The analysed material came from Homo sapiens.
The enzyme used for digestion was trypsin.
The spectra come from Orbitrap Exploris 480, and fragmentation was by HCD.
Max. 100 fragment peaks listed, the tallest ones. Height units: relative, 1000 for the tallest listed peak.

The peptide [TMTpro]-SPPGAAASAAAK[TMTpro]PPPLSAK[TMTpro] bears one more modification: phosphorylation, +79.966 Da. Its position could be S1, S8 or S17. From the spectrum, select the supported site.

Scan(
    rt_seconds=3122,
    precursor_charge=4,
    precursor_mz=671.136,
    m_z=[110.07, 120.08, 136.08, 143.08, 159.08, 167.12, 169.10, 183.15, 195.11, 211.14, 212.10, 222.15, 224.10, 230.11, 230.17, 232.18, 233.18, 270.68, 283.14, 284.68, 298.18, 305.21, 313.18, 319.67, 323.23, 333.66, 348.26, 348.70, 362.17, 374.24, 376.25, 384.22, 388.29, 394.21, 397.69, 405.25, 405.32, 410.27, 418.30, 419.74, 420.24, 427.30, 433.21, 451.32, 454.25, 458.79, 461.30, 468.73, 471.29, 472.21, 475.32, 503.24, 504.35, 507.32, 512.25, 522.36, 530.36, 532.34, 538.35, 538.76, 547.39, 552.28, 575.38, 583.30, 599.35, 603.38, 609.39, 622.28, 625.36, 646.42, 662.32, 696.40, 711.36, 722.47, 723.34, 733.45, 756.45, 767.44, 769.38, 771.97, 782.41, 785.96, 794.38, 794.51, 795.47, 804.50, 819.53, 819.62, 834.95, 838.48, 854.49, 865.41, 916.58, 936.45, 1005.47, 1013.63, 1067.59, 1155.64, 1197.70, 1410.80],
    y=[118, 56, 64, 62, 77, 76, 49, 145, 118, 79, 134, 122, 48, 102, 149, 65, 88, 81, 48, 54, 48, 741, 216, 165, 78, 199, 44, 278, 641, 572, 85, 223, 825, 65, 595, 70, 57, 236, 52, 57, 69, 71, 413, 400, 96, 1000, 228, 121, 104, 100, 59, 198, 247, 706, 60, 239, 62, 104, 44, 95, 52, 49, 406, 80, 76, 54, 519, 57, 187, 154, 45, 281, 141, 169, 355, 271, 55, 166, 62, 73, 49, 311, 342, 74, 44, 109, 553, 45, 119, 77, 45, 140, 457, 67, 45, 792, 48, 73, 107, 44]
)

The position is S1, as in [TMTpro]-S[Phospho]PPGAAASAAAK[TMTpro]PPPLSAK[TMTpro]. The ion evidence from b4+ at 723.34, b5+ at 794.38 and b6+ at 865.41 matches a modified S1 and not a modification on S8. y6++ at 458.79, y7++ at 507.32 and y7+ at 1013.63: consistent with S1, not with S17.

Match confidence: 99%
Peak labels: 143.08 -> internal AA, 159.08 -> internal AS, 167.12 -> internal PP-CO, 183.15 -> internal PL-CO, 195.11 -> internal PP, 211.14 -> internal PL, 212.10 -> internal AAS-H2O, 230.11 -> internal AAS, 298.18 -> internal PLS, 305.21 -> whole tag, 394.21 -> internal PPGAA, 405.25 -> internal PPPL, 410.27 -> y5++, 451.32 -> y1+, 458.79 -> y6++, 471.29 -> b2-H3PO4+, 472.21 -> b1+, 504.35 -> y2-H2O+, 507.32 -> y7++, 522.36 -> y2+, 530.36 -> internal K[TMTpro]P, 575.38 -> internal AAK[TMTpro], 609.39 -> y3+, 625.36 -> b4-H3PO4+, 646.42 -> internal AAAK[TMTpro], 696.40 -> b5-H3PO4+, 722.47 -> y4+, 723.34 -> b4+, 767.44 -> b6-H3PO4+, 785.96 -> b12-H3PO4++, 794.38 -> b5+, 794.51 -> y10++, 819.53 -> y5+, 834.95 -> b12++, 838.48 -> b7-H3PO4+, 865.41 -> b6+, 916.58 -> y6+, 936.45 -> b7+, 1005.47 -> b8-H2O+, 1013.63 -> y7+, 1067.59 -> b10-H3PO4+